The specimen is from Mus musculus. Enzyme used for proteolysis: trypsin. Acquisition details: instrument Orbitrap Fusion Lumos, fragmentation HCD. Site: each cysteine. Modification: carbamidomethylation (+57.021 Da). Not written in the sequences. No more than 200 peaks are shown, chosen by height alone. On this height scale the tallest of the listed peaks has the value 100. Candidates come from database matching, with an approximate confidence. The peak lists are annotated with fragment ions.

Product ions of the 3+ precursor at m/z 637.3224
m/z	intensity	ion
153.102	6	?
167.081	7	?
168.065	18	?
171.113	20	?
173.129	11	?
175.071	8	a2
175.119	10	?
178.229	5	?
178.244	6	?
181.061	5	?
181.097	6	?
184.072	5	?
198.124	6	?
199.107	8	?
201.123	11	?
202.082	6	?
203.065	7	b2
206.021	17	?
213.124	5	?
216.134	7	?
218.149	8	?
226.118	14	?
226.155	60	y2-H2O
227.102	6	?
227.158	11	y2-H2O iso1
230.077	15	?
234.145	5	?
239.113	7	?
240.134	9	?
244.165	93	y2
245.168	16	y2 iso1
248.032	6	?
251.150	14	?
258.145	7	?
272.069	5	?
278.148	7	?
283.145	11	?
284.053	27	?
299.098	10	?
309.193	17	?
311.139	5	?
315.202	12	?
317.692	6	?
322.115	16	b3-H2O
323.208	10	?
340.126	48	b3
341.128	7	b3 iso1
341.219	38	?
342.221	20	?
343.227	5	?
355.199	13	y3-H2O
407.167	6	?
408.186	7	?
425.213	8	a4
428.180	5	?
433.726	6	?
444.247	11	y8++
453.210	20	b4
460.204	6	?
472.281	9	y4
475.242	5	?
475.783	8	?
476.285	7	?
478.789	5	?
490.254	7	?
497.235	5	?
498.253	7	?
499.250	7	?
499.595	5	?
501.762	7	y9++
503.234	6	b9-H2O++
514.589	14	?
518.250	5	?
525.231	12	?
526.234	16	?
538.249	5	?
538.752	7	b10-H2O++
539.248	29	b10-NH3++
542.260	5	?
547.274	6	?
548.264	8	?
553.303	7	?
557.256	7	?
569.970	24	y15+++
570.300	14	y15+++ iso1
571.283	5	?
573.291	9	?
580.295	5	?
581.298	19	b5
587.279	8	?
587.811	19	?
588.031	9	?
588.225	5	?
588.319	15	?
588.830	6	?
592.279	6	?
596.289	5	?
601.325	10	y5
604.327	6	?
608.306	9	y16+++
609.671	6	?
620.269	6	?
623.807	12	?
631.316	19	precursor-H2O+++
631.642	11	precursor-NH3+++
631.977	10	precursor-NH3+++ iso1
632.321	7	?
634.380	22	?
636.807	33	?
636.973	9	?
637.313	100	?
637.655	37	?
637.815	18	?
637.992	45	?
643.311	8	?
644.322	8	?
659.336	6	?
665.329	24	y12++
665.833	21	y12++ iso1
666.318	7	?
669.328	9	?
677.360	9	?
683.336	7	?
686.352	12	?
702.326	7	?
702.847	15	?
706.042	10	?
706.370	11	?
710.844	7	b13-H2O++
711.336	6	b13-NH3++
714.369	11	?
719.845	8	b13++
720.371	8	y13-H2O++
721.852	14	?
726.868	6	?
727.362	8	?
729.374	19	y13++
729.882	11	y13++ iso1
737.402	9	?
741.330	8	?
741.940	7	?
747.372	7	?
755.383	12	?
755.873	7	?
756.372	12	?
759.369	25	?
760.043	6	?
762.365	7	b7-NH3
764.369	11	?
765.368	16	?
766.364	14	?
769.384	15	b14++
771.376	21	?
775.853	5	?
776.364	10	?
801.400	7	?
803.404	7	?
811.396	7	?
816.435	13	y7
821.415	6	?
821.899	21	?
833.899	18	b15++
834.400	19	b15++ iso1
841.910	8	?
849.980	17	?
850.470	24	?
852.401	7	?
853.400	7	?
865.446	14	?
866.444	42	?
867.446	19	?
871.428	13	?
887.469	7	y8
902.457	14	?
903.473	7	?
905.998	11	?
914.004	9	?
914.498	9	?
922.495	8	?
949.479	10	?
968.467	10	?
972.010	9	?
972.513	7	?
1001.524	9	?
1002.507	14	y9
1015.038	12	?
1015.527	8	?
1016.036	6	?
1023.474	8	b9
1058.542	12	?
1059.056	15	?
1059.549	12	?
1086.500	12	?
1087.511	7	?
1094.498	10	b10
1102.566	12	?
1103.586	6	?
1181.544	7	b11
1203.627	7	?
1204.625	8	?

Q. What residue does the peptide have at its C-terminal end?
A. K (lysine).

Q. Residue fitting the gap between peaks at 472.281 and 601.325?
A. A difference of 129.044 is observed; it matches glutamate (E), residue mass 129.043.

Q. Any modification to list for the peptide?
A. No, there is none to report.

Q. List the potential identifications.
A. SDHLKPTEDASKEVEPK
Est. probability: 0.99